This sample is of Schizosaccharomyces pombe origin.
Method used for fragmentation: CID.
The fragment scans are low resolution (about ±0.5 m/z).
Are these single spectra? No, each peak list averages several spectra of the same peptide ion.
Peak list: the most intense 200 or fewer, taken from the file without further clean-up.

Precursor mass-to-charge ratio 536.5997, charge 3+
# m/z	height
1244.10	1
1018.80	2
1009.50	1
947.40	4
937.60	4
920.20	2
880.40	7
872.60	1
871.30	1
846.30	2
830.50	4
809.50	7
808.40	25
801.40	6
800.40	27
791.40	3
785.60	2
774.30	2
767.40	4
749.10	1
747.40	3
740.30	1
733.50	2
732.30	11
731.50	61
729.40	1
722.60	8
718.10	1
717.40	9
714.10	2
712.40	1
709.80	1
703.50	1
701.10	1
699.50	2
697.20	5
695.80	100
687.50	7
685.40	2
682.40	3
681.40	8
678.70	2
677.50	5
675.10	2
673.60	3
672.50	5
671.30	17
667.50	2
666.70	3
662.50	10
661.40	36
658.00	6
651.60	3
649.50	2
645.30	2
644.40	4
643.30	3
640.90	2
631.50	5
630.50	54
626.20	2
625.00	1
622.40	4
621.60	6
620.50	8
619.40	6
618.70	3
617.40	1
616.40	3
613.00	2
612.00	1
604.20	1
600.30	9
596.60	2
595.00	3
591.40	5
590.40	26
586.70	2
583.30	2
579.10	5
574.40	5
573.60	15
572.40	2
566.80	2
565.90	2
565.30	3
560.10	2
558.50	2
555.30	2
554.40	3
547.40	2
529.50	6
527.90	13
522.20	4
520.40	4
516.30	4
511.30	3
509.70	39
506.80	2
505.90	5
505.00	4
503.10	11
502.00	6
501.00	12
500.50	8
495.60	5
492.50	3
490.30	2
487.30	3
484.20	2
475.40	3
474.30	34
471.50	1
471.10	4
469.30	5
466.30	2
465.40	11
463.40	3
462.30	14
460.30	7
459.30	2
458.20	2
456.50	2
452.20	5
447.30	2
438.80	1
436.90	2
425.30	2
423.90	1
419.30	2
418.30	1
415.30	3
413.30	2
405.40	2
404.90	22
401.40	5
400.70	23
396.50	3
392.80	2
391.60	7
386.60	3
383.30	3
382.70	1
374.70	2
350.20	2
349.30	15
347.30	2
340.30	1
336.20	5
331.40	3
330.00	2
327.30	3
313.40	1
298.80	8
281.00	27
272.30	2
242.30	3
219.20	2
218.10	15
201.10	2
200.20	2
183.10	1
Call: NREEAAEFAQLMAK
Estimated confidence: very high
Other contenders: n/a
Modifications: none; Elemental formula: C68H110N20O23S; Explained intensity: 58%; Residues whose order the peaks leave open: R2-A5
Annotated peaks:
y2-H2O: 200.20
y2: 218.10
y3: 349.30
y3 M+1: 350.20
b7++: 400.70
y7++: 404.90
y4: 462.30
y4 M+1: 463.40
b8-H2O++: 465.40
y8++: 469.30
b8++: 474.30
b9-H2O++: 501.00
b9++: 509.70
b10++: 573.60
b5-NH3: 583.30
y5: 590.40
y5 M+1: 591.40
b5: 600.30
b11++: 630.50
y6-NH3: 644.40
y6: 661.40
y6 M+1: 662.50
b6: 671.30
b12++: 695.80
b13++: 731.50
y13++: 747.40
b7: 800.40
b7 M+1: 801.40
y7: 808.40
y7 M+1: 809.50
y8: 937.60
b8: 947.40